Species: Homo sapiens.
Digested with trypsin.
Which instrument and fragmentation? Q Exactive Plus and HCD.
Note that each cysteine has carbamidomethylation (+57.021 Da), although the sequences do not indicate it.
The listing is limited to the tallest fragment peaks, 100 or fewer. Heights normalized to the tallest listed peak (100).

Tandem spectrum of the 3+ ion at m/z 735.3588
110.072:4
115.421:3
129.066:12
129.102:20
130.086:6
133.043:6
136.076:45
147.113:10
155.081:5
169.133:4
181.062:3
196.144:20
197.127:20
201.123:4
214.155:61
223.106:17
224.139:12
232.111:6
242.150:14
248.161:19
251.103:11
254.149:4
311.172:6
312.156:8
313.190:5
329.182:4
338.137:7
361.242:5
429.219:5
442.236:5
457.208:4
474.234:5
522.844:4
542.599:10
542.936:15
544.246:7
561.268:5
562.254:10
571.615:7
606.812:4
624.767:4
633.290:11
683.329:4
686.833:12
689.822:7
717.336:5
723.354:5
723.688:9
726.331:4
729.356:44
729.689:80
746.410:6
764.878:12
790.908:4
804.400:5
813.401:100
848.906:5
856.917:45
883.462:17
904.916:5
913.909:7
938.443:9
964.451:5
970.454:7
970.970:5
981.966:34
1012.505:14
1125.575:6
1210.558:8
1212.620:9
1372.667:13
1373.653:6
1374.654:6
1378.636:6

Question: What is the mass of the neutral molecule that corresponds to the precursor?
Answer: Taking the proton mass 1.00728 off the m/z and then multiplying by 3 gives 2203.055 Da.

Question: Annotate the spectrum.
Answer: [(147.113, "y1"), (248.161, "y2"), (361.242, "y3"), (746.410, "y6"), (883.462, "y7"), (442.236, "y7++"), (1012.505, "y8"), (1212.620, "y10"), (606.812, "y10++"), (686.833, "y11++"), (764.878, "y13++"), (813.401, "y14++"), (856.917, "y15++"), (938.443, "y16++"), (981.966, "y17++"), (242.150, "b2"), (329.182, "b3"), (129.102, "y1-H2O"), (130.086, "y1-NH3"), (804.400, "y14-H2O++"), (224.139, "b2-H2O"), (311.172, "b3-H2O"), (312.156, "b3-NH3"), (474.234, "b4-H2O"), (561.268, "b5-H2O"), (562.254, "b5-NH3"), (913.909, "b16-NH3++"), (970.454, "b17-NH3++"), (214.155, "a2"), (729.356, "prec-H2O+++"), (729.689, "prec-NH3+++"), (155.081, "int. PG"), (201.123, "int. IS"), (223.106, "int. SY-CO"), (251.103, "int. SY"), (254.149, "int. PGV"), (338.137, "int. SYS"), (110.072, "imm. H"), (133.043, "imm. C(cam)"), (136.076, "imm. Y")]

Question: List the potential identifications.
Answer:
1) QISYSPGVCSIEHQQEITK - 99%

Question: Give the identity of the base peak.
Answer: The peak at m/z 813.401 belongs to y14++, i.e. the last 14 residues (PGVCSIEHQQEITK), charge 2+.

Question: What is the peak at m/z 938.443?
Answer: mz=938.443; ion=y16++; description=the last 16 residues (YSPGVCSIEHQQEITK), charge 2+

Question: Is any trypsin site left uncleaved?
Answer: None were missed.

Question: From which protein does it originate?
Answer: Serine/threonine-protein kinase MRCK alpha (CDC42BPA, Q5VT25), residues 670 to 688.